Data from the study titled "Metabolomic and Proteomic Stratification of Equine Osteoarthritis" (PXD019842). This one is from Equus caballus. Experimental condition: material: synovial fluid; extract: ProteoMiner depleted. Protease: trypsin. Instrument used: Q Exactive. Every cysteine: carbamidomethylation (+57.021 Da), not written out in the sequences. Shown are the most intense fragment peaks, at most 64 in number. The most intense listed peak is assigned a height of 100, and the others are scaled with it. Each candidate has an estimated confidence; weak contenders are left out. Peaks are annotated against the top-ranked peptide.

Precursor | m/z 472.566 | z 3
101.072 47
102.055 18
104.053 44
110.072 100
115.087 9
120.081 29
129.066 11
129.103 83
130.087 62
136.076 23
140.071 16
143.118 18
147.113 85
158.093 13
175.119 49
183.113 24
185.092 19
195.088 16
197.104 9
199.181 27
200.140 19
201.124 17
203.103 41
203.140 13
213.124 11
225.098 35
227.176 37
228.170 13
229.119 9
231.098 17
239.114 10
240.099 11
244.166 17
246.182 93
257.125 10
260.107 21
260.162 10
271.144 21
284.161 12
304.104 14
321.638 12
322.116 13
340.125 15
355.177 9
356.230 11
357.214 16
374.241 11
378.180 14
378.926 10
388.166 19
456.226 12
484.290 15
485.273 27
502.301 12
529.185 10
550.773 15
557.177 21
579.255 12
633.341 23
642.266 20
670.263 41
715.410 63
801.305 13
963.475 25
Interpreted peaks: 101.072 is immonium Q; 104.053 is immonium M; 110.072 is immonium H; 129.103 is y1-H2O; 130.087 is y1-NH3; 147.113 is y1; 201.124 is a2; 228.170 is y2-H2O; 229.119 is b2; 246.182 is y2; 322.116 is DSH-H2O internal; 340.125 is DSH internal; 356.230 is y3-H2O; 357.214 is y3-NH3; 374.241 is y3; 388.166 is MQQ internal; 484.290 is y4-H2O; 485.273 is y4-NH3; 502.301 is y4; 550.773 is y9^2+; 633.341 is y5; 642.266 is a6; 670.263 is b6; 963.475 is y8
Putative peptide: LDSHGCIMQQVK
Confidence in the match: 99%
Other candidates: nothing close
Explained intensity: 52%
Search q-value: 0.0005
Protein match: Alpha-2-macroglobulin (A2M, F6QAD8)
Species: Equus caballus
Order not fixed by the main ion series: L1-D2, G5-C6